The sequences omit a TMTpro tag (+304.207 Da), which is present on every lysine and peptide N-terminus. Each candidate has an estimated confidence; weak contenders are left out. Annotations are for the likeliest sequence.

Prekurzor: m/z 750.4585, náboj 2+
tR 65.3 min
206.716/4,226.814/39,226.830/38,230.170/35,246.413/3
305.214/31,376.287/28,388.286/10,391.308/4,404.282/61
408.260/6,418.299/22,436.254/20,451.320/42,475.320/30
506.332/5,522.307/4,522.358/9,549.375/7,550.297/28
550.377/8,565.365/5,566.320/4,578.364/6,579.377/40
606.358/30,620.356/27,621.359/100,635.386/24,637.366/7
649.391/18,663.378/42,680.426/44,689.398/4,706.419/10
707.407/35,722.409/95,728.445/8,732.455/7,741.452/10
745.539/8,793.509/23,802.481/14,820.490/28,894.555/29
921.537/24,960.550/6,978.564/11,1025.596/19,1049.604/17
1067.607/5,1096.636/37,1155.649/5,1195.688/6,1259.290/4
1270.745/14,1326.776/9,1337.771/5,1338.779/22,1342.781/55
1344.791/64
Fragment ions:
404.282: b1
680.426: y4
451.320: y1
579.377: y3
1096.636: y8
707.407: b4
305.214: whole tag
606.358: b3
475.320: b2
894.555: y6
376.287: a1
820.490: b5
921.537: b6
793.509: y5
1025.596: y7
1049.604: b8
802.481: b5-H2O
978.564: b7
741.452: prec-H2O²⁺
522.358: y2
578.364: a3
960.550: b7-H2O
689.398: b4-H2O
Suggested sequence: VAMTLTGAK - secure
Modified residues: only the fixed ones
Chemical formula: C54[13C]14H120N12[15N]4O18S
Bond coverage: 8 of 8
Measured neutral mass: 1498.902 Da
Order not shown by the fragments: none

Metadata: The digest was prepared with trypsin. Instrument for these spectra: Orbitrap Fusion Lumos.